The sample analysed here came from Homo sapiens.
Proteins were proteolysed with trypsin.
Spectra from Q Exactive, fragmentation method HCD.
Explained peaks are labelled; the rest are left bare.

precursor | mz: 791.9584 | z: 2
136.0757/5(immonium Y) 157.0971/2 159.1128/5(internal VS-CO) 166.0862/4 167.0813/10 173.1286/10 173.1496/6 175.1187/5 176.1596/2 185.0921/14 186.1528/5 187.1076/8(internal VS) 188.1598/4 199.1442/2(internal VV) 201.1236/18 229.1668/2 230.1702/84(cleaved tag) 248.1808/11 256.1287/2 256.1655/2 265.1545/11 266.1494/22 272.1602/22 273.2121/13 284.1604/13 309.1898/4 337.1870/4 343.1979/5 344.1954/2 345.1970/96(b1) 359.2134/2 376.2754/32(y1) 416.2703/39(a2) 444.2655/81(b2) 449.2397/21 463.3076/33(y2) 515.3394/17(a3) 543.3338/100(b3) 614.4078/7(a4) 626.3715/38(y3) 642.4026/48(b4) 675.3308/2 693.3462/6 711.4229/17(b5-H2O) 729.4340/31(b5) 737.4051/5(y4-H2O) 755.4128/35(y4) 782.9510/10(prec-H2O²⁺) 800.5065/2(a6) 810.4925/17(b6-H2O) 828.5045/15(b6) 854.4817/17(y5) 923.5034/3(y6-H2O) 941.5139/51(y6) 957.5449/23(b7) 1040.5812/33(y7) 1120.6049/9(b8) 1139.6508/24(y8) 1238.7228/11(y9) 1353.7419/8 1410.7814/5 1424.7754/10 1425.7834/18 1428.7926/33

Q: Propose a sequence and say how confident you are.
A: (tmt)-DVVVSVEYSK(tmt) (99%)

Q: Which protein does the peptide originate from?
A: Solute carrier family 12 member 2 (SLC12A2, P55011), residues 949 to 958.

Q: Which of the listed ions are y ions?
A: y1, y2, y3, y4, y5, y6, y7, y8 and y9.

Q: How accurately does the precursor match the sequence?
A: The calculated value is m/z 791.9583, and the resulting error is +0.2 ppm.

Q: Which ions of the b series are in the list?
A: b1, b2, b3, b4, b5, b6, b7 and b8.